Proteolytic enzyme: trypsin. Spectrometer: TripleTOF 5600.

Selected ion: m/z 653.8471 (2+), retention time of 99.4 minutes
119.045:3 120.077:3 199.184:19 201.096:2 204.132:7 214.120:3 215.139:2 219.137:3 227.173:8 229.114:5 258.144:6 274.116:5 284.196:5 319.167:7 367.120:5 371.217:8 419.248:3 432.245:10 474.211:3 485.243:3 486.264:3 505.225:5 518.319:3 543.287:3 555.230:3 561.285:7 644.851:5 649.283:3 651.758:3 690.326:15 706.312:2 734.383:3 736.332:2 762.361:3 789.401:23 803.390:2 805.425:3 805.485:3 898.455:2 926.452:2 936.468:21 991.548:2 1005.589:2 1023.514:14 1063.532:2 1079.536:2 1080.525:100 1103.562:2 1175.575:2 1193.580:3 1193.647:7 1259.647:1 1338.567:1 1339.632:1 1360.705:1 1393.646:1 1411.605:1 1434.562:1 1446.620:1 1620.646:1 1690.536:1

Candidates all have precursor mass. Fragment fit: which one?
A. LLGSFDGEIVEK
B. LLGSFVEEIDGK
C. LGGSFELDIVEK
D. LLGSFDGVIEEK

Candidate B. Matched ions (b and y): 6 for A, 12 for B, 0 for C and 6 for D.

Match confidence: 0.99
Peak labels: 199.18 [a2] | 204.13 [y2] | 227.17 [b2] | 258.14 [LGS internal] | 284.20 [b3] | 319.17 [y3] | 432.25 [y4] | 505.23 [FVEE internal] | 543.29 [y5-H2O] | 561.29 [y5] | 644.85 [p-H2O++] | 690.33 [y6] | 789.40 [y7] | 936.47 [y8] | 1023.51 [y9] | 1080.53 [y10] | 1103.56 [b10] | 1175.58 [y11-H2O]